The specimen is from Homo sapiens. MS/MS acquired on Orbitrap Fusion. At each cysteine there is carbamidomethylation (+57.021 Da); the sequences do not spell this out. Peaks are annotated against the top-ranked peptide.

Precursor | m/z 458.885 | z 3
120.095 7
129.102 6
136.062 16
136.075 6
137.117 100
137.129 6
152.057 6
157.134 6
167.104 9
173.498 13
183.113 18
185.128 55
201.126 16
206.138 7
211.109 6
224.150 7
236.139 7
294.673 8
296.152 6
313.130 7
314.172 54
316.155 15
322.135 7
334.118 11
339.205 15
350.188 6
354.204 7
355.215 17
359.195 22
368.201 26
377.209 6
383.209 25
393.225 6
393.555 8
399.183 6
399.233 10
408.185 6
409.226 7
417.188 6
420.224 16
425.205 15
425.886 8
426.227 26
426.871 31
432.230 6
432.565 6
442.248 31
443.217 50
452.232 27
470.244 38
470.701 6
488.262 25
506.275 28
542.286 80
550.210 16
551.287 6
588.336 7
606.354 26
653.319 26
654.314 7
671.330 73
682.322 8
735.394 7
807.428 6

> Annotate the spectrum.
y1 (185.128) | y2 (314.172) | y3 (443.217) | y4 (542.286) | y5 (671.330) | b2 (334.118) | b6(2+) (417.188) | y3-H2O (425.205) | y5-H2O (653.319) | b2-H3PO4 (236.139) | b3-H3PO4 (383.209) | b4-H3PO4 (470.244) | b4-H2O (550.210) | b5-H3PO4 (606.354) | b6-H3PO4 (735.394) | b6-H3PO4(2+) (368.201) | b6-H2O(2+) (408.185) | precursor-H3PO4(3+) (426.227) | SK[Label:13C(6)15N(2)]-H2O internal (206.138) | SK[Label:13C(6)15N(2)] internal (224.150) | y5-H2O isotope (654.314)

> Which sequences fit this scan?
{"R[Label:13C(6)15N(4)]S[Phospho]FSK[Label:13C(6)15N(2)]EVEER[Label:13C(6)15N(4)]": "almost certain, 98%"}

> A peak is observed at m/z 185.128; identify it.
At m/z 185.128 the ion is y1, which denotes the last residue (R), charge 1+.